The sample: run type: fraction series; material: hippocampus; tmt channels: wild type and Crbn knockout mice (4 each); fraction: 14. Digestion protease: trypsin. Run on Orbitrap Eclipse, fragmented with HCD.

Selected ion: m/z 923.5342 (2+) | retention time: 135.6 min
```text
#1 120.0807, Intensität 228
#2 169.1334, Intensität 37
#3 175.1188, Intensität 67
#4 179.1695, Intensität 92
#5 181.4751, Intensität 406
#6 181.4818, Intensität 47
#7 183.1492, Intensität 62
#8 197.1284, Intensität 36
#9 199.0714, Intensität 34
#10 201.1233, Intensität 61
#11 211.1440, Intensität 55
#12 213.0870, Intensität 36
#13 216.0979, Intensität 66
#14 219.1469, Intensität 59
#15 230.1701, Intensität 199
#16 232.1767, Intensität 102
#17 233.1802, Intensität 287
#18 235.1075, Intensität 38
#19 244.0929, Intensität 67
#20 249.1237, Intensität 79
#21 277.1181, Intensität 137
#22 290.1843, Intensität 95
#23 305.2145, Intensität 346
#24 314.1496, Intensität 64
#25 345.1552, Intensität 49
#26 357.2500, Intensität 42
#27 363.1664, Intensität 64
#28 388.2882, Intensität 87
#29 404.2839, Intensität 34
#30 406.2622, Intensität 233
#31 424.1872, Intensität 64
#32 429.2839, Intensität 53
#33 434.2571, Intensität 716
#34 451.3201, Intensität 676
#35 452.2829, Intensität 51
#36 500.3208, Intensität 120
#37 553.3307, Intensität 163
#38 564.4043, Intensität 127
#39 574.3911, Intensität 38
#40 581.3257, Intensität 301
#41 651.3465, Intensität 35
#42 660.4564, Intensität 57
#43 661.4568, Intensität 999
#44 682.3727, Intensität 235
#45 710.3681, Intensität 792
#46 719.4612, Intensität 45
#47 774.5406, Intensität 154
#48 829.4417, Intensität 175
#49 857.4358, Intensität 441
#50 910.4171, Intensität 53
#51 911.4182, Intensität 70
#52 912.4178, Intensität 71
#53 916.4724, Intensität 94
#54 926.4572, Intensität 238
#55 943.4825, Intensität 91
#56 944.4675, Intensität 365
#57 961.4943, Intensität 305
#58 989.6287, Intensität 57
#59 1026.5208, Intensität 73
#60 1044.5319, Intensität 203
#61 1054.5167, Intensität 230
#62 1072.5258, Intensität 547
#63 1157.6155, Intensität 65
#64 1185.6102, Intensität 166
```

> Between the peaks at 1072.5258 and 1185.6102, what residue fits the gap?
The interval measures 113.0844 and matches leucine or isoleucine (L/I), residue mass 113.0841.

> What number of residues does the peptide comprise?
Length: 10 residues.

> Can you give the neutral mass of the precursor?
1845.054 Da. Working: subtract the proton mass 1.00728 from the m/z, then multiply by 2.

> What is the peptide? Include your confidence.
  (tmtpro)-EFEFSQLPLK(tmtpro) (99%)

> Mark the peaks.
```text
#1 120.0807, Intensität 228 F immonium
#2 169.1334, Intensität 37 ?
#3 175.1188, Intensität 67 ?
#4 179.1695, Intensität 92 ?
#5 181.4751, Intensität 406 ?
#6 181.4818, Intensität 47 ?
#7 183.1492, Intensität 62 int LP-CO
#8 197.1284, Intensität 36 ?
#9 199.0714, Intensität 34 ?
#10 201.1233, Intensität 61 ?
#11 211.1440, Intensität 55 int LP
#12 213.0870, Intensität 36 ?
#13 216.0979, Intensität 66 int SQ
#14 219.1469, Intensität 59 ?
#15 230.1701, Intensität 199 ?
#16 232.1767, Intensität 102 ?
#17 233.1802, Intensität 287 ?
#18 235.1075, Intensität 38 int FS
#19 244.0929, Intensität 67 ?
#20 249.1237, Intensität 79 int FE-CO
#21 277.1181, Intensität 137 int FE
#22 290.1843, Intensität 95 ?
#23 305.2145, Intensität 346 whole tag
#24 314.1496, Intensität 64 ?
#25 345.1552, Intensität 49 int FSQ-H2O
#26 357.2500, Intensität 42 ?
#27 363.1664, Intensität 64 int FSQ
#28 388.2882, Intensität 87 ?
#29 404.2839, Intensität 34 ?
#30 406.2622, Intensität 233 a1
#31 424.1872, Intensität 64 int FEF
#32 429.2839, Intensität 53 ?
#33 434.2571, Intensität 716 b1
#34 451.3201, Intensität 676 y1
#35 452.2829, Intensität 51 ?
#36 500.3208, Intensität 120 ?
#37 553.3307, Intensität 163 a2
#38 564.4043, Intensität 127 y2
#39 574.3911, Intensität 38 ?
#40 581.3257, Intensität 301 b2
#41 651.3465, Intensität 35 ?
#42 660.4564, Intensität 57 ?
#43 661.4568, Intensität 999 y3
#44 682.3727, Intensität 235 a3
#45 710.3681, Intensität 792 b3
#46 719.4612, Intensität 45 ?
#47 774.5406, Intensität 154 y4
#48 829.4417, Intensität 175 a4
#49 857.4358, Intensität 441 b4
#50 910.4171, Intensität 53 ?
#51 911.4182, Intensität 70 ?
#52 912.4178, Intensität 71 ?
#53 916.4724, Intensität 94 a5
#54 926.4572, Intensität 238 b5-H2O
#55 943.4825, Intensität 91 ?
#56 944.4675, Intensität 365 b5
#57 961.4943, Intensität 305 ?
#58 989.6287, Intensität 57 y6
#59 1026.5208, Intensität 73 ?
#60 1044.5319, Intensität 203 a6
#61 1054.5167, Intensität 230 b6-H2O
#62 1072.5258, Intensität 547 b6
#63 1157.6155, Intensität 65 a7
#64 1185.6102, Intensität 166 b7
```

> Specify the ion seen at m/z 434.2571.
It is b1 at m/z 434.2571: the first residue (E), charge 1+.

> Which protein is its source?
Signal recognition particle receptor subunit beta (SRPRB, Q9Y5M8, Homo sapiens), residues 231 to 240 (shared; other genes: 1).

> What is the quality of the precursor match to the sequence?
By calculation the m/z is 923.5339, which means an error of +0.3 ppm.

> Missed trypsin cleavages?
None were missed.